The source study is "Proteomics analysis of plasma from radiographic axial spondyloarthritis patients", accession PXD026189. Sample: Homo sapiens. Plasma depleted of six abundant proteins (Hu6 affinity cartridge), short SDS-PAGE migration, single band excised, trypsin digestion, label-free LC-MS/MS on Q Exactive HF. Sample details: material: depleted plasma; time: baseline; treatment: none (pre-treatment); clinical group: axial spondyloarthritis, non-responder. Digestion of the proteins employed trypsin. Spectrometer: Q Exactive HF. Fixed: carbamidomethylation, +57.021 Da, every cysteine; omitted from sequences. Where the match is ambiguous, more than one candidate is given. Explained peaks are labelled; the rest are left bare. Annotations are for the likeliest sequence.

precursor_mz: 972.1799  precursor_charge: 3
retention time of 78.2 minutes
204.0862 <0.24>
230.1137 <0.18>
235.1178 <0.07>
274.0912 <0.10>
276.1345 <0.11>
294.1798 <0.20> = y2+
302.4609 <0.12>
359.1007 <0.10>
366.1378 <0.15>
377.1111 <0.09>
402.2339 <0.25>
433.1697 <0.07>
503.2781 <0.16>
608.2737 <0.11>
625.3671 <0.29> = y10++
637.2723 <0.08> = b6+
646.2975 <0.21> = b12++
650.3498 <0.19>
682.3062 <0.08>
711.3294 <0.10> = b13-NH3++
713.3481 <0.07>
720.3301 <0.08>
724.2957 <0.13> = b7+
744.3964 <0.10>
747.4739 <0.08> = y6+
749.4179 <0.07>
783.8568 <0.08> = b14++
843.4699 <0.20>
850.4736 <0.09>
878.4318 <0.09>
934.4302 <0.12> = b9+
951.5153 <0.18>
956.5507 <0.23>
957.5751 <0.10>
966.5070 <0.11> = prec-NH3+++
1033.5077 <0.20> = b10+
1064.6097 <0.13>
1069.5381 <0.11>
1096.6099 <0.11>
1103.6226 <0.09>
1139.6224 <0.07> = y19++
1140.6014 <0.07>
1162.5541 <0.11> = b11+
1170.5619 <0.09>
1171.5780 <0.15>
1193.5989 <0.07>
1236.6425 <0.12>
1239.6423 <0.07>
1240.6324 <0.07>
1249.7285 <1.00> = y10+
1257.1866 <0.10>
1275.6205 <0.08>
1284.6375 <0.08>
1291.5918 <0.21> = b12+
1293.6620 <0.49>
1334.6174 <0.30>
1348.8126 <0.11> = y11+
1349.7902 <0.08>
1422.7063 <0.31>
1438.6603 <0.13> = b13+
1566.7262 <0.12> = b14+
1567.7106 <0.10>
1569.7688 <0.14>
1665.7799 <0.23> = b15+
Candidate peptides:
1) SSNNPHSPIVEEFQVPYNKLQVIFK (highly likely)
Elemental formula: C134H204N34O39; Calculated mass: 2913.5025 Da; Bonds covered: 11 of 24; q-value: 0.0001; Protein match: Complement C1s subcomponent (C1S, P09871); Stretches of unproven order: S1-H6, P8-I9, P16-K19, L20-I23, F24-K25